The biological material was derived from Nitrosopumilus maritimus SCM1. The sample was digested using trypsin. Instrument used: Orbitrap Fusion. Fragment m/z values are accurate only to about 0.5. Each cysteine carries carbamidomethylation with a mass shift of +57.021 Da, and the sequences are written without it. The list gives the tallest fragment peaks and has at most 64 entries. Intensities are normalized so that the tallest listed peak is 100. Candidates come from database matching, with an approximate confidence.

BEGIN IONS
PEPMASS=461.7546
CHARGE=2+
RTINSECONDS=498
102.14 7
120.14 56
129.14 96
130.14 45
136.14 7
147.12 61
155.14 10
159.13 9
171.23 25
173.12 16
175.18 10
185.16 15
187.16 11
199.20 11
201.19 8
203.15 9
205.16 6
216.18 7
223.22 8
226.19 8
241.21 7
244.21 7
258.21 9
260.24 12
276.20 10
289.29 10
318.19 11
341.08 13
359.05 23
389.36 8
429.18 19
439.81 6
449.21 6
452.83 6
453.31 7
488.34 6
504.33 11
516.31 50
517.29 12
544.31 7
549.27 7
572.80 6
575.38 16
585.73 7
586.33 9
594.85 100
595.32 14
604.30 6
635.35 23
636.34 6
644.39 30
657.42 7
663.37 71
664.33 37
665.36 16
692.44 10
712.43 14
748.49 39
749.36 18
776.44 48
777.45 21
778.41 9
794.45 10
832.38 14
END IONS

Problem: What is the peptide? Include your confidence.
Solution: TREEFLK
How sure: high, 95%

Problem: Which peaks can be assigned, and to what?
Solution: 120.14: imm(F); 129.14: y1-H2O; 147.12: y1; 241.21: b2-NH3; 258.21: b2; 260.24: y2; 389.36: y3-H2O; 452.83: parent-H2O++; 488.34: a4; 516.31: b4; 517.29: b4 iso1; 635.35: a5; 663.37: b5; 664.33: b5 iso1; 665.36: y5; 776.44: b6; 777.45: b6 iso1

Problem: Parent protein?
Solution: Putative [LysW]-aminoadipate semialdehyde/glutamate semialdehyde transaminase (lysJ, A9A1K8), residues 75 to 81.

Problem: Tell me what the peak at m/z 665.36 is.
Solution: Peak m/z 665.36 -> y5: the last 5 residues (EEFLK), charge 1+.